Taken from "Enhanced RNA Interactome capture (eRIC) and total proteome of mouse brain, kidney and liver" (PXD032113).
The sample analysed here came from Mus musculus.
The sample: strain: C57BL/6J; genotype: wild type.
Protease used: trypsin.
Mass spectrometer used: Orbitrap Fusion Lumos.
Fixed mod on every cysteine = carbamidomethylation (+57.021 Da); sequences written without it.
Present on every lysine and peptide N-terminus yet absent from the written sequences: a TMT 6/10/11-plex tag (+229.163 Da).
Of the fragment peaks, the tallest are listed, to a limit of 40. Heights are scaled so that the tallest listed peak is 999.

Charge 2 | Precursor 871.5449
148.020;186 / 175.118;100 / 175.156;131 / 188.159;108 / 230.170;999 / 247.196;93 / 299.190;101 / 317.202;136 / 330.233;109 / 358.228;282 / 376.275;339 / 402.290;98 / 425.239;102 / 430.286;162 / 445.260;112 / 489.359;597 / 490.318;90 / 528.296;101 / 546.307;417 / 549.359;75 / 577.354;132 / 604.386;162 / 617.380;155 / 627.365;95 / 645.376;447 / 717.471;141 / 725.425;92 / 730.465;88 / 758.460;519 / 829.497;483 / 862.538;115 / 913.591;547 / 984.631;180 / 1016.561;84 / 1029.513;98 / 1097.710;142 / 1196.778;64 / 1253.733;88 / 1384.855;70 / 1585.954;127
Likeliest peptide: QSTVLAPVIDLK (prob. 0.99)
Formula: C74[13C]8H142N16[15N]2O22
Calculated mass: 1741.0755 Da
Mass error: -0.2 ppm
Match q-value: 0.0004
Protein match: Splicing factor 45 (Rbm17, Q8JZX4)
Position in protein: 47-58
Protein's organism: Mus musculus
Neutral mass: 1741.075 Da
Order not fixed by the main ion series: P7-V8
Identified fragments:
230.170 intact tag
330.233 a1
358.228 b1
376.275 y1
425.239 internal PVID
445.260 b2
489.359 y2
528.296 b3-H2O
546.307 b3
549.359 y8++
604.386 y3
617.380 a4
627.365 b4-H2O
645.376 b4
717.471 y4
730.465 a5
758.460 b5
829.497 b6
862.538 precursor-H2O++
913.591 y6
984.631 y7
1097.710 y8
1196.778 y9
1253.733 b10
1384.855 y11